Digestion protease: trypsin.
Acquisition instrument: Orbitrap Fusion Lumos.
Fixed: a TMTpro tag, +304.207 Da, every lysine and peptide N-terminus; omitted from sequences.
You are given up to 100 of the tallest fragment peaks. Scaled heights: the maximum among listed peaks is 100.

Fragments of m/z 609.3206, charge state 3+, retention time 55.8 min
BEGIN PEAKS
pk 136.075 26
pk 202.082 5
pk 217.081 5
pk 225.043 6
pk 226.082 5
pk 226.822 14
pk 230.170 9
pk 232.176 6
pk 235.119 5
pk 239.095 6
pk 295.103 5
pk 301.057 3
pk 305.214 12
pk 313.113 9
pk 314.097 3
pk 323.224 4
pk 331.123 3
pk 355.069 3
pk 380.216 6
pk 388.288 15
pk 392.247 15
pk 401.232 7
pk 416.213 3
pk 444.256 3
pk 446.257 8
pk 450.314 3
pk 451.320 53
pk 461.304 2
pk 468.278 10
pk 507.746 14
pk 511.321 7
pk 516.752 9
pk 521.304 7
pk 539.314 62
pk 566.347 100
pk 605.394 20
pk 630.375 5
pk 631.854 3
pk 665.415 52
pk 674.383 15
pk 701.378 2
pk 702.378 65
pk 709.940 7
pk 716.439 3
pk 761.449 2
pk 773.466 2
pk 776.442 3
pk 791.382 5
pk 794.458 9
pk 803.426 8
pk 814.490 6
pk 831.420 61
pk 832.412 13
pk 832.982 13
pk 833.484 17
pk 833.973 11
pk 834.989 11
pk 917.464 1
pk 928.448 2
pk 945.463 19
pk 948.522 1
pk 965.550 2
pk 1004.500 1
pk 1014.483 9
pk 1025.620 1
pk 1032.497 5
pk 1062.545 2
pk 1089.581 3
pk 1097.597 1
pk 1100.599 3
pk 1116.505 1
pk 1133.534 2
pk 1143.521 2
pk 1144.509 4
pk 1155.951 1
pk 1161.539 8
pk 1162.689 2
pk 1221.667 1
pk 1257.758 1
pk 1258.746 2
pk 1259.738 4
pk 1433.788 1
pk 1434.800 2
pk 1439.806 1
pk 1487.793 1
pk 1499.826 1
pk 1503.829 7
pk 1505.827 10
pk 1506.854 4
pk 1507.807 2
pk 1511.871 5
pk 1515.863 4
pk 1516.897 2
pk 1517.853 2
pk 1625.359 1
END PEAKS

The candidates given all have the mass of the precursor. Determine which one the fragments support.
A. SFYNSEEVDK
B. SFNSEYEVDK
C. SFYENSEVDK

SFYENSEVDK (C). Matched b and y ions stand at 9 for A, 8 for B and 11 for C.

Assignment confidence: very high
Peak assignments: 566.35 y2; 702.38 b3; 539.31 b2; 831.42 b4; 451.32 y1; 665.42 y3; 136.08 Y immonium; 945.46 b5; 674.38 a3; 392.25 b1; 305.21 intact tag; 313.11 internal ENS-H2O; 794.46 y4; 1014.48 b6-H2O; 803.43 a4; 1161.54 b7; 511.32 a2; 521.30 b2-H2O; 217.08 internal SE; 202.08 internal NS; 1032.50 b6; 1144.51 b7-NH3; 331.12 internal ENS; 776.44 y4-H2O; 1143.52 b7-H2O; 1004.50 a6; 917.46 a5